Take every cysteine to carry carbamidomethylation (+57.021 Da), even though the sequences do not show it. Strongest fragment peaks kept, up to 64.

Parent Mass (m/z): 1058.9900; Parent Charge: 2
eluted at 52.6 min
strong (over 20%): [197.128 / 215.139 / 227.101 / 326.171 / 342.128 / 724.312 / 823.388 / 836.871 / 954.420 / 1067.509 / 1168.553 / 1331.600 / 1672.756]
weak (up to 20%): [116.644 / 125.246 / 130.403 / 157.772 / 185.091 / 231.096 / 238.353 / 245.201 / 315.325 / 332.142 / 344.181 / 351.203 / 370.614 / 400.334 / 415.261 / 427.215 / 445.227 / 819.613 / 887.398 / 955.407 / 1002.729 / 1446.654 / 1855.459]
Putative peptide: LTETPEDYTLMVDEEGFK (prob. 0.99)
Modifications: none
Calculated monoisotopic mass: 2115.9558 Da
Source protein: Cytosolic arginine sensor for mTORC1 subunit 1 (CASTOR1, Q8WTX7)
Residues: 44-61
Neutral mass: 2115.965 Da
Order not shown by the fragments: L1-T2, P5-E6, D13-E15, G16-K18
Labelled peaks: y3 (351.20), y6 (724.31), y7 (823.39), y8 (954.42), y9 (1067.51), y10 (1168.55), y11 (1331.60), y12 (1446.65), y14 (1672.76), y14^2 (836.87), y15^2 (887.40), b2 (215.14), b3 (344.18), b4 (445.23), b2-H2O (197.13), b3-H2O (326.17), b4-H2O (427.22), PE internal (227.10), TE internal (231.10), TET internal (332.14), PED internal (342.13)

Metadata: Biological source: Homo sapiens. Fragmentation: HCD.